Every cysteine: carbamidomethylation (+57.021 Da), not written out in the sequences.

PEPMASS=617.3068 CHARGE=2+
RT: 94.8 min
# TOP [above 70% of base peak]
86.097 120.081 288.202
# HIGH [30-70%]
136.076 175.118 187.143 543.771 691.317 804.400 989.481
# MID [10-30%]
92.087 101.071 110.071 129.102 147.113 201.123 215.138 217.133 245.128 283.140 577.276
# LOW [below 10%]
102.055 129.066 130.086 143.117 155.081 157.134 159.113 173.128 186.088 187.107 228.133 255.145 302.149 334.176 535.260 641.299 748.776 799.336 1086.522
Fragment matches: no assignments
Top candidate: no confident match

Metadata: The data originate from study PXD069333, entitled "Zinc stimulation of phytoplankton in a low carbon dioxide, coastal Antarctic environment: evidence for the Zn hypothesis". Sample details: organism: marine phytoplankton community (marine metagenome); material: seawater particulate biomass on GFF filter; setting: coastal Antarctic surface ocean, shipboard incubation; treatment: iron. The sample was digested using trypsin. Instrument for these spectra: Orbitrap Fusion.